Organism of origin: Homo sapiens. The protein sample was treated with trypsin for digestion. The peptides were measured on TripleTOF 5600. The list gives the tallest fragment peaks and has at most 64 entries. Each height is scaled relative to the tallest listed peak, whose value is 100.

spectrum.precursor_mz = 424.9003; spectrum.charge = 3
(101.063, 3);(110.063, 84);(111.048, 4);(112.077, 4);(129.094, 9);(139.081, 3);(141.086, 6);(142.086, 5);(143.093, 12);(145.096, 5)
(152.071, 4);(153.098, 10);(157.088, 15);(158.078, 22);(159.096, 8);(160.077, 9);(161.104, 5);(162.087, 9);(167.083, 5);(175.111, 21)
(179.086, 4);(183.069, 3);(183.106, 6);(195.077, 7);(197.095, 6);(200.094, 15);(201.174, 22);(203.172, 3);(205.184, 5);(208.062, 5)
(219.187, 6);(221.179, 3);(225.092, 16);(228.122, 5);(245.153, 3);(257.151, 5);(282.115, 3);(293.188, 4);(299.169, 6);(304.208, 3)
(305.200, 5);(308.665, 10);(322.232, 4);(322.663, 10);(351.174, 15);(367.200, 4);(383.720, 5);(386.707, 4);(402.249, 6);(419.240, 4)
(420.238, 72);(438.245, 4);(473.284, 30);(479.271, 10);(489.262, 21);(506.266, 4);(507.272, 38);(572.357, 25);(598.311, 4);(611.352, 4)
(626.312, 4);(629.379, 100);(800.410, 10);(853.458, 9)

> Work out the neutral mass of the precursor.
The value is 1271.679 Da, the product of (m/z − 1.00728) and 3.

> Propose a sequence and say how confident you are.
- [iTRAQ8plex]-DSHGVAQVR - probable, 90%

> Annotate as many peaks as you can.
m/z 299.17: int. VAQ
m/z 322.66: b3 2+
m/z 351.17: b4 2+
m/z 383.72: y7 2+
m/z 402.25: y3
m/z 420.24: b1
m/z 473.28: y4
m/z 479.27: a2
m/z 489.26: b2-H2O
m/z 507.27: b2
m/z 572.36: y5
m/z 626.31: b3-H2O
m/z 629.38: y6
m/z 800.41: b5
m/z 853.46: y8

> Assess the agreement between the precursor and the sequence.
By calculation the m/z is 424.9036, which means an error of -7.7 ppm.

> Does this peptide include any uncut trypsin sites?
Missed cleavages: none.